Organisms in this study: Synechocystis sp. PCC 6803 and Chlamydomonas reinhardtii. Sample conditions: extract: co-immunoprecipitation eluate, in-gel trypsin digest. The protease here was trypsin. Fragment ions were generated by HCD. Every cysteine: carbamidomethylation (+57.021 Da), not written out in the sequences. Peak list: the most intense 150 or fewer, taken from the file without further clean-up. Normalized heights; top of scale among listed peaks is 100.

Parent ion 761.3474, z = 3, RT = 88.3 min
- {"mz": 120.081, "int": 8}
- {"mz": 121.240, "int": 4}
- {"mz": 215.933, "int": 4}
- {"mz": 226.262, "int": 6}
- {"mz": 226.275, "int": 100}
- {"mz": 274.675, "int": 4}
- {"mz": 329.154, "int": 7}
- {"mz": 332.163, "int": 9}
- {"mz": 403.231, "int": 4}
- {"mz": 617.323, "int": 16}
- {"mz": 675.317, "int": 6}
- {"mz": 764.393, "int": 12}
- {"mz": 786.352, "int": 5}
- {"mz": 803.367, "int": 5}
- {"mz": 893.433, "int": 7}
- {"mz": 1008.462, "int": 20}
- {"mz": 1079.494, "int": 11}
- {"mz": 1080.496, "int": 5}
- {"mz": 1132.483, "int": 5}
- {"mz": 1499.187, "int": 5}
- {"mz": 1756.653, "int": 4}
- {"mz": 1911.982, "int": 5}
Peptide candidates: {"M(ox)IAQNTQVDDAADEFVDEVR": "99%"}
PTMs: oxidation on M1
Matched intensity: 45%
Cleavages seen: 10 of 19
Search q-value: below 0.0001
Source protein: Glycerol-3-phosphate dehydrogenase [NAD(+)] (CHLRE_10g421700v5, A0A2K3D977)
Stretches of unproven order: M1-A3, Q4-T6, V8-D10, V16-D17, E18-R20
Peak annotations: 403.231: y3, 617.323: y5, 764.393: y6, 893.433: y7, 1008.462: y8, 1079.494: y9, 332.163: b3, 675.317: b6, 803.367: b7, 1132.483: b10, 786.352: b7-NH3, 120.081: Imm-F, 1080.496: y9 isotope